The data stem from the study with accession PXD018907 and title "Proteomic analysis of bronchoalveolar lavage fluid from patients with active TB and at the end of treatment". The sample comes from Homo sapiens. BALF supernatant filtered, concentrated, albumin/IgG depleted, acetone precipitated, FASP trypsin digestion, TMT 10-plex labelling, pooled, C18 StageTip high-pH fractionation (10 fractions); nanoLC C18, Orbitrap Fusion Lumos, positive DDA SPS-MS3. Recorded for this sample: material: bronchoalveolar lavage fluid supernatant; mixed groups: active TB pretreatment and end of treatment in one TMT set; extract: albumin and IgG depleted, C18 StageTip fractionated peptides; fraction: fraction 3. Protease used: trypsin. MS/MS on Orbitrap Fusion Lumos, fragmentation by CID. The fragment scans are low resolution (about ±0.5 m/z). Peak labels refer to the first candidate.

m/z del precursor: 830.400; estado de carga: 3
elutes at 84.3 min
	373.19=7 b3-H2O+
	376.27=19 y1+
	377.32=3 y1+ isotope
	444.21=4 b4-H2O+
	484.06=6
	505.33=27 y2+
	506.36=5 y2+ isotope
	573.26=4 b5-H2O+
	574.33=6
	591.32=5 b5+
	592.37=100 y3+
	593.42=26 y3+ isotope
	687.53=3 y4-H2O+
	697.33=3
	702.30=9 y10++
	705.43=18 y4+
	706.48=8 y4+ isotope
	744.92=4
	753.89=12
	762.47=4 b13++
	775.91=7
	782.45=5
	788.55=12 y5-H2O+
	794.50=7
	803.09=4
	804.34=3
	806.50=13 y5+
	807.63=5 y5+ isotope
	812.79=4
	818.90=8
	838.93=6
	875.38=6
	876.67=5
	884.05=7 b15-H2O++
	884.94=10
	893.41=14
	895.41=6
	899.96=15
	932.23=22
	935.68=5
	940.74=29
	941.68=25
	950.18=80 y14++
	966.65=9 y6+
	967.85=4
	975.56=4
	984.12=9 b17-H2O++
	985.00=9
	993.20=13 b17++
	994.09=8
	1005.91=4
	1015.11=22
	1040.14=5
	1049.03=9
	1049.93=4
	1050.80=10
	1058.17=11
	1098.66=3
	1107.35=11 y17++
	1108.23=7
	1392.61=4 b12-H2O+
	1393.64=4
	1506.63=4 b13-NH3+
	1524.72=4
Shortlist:
1) EFNAETFTFHADIC[Carbamidomethyl]TLSEK[TMT6plex] | high
Mods: carbamidomethylation on C14 and a TMT 6/10/11-plex tag on K19
Molecular formula: C108[13C]4H166N25[15N]O36S
Backbone bonds with an ion: 9 of 18
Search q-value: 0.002
Protein: Albumin (ALB, P02768)
Location: 525-543
Order taken from the database: E1-F2, N3-E5, T6-F9, H10-I13